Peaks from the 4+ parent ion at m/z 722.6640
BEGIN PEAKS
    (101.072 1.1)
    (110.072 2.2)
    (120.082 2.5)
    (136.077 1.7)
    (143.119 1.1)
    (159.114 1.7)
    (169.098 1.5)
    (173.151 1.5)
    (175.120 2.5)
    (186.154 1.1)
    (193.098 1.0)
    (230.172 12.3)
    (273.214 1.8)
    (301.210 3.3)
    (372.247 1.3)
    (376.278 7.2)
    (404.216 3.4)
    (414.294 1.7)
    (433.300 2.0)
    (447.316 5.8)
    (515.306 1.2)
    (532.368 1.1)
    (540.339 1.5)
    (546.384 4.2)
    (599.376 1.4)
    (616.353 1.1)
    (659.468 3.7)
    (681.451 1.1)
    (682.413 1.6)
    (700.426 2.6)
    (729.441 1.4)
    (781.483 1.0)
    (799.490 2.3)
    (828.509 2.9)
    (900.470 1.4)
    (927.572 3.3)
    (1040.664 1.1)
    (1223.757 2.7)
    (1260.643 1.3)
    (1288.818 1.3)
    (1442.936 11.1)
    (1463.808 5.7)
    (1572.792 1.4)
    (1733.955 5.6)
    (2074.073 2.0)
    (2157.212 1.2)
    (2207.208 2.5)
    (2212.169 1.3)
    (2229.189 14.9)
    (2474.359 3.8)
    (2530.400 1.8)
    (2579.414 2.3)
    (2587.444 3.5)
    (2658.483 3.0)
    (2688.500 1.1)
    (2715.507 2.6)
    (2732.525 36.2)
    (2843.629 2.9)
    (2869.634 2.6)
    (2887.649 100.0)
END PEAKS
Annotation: 376.278 [y(1) +K(tmt)], 447.316 [y(2) +A], 546.384 [y(3) +V], 659.468 [y(4) +I], 1463.808 [y(14)], 1733.955 [y(16) +NR], 2474.359 [y(23)], 2587.444 [y(24) +L], 301.210 [b(1) +(tmt)-A], 414.294 [b(2) +L], 599.376 [b(4) +GQ], 700.426 [b(5) +T], 799.490 [b(6) +V], 2229.189 [b(21)], 682.413 [b(5)-H2O], 781.483 [b(6)-H2O], 2212.169 [b(21)-NH3], 273.214 [a(1)], 2887.649 [prec], 101.072 [imm Q], 230.172 [tag ion]
Ranking:
* (tmt)-ALGQTVLIENRPGAGGTVGADIVAK(tmt) plus a sodium ion in place of a proton (+21.982 Da), site not determined (prob. 40%)
* something unlisted (prob. 60%)

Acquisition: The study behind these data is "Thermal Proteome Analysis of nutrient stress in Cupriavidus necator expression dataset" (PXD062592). Sample from Cupriavidus necator H16. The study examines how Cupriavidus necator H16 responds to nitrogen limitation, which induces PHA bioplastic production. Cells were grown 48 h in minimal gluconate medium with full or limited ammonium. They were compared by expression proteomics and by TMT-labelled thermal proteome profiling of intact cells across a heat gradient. Cells lysed in urea or heated over a 30–100 °C gradient then lysed; tryptic digestion, TMT-10plex labelling for thermal profiling; nano-LC C18, 300 min gradient; Q Exactive positive mode, top-12 DDA HCD; MaxQuant search. Conditions of this sample: strain: H16; material: cells. The peptides result from digestion with trypsin. Data were collected on Q Exactive. Fragment peaks have been charge-reduced to 1+ wherever their charge could be determined.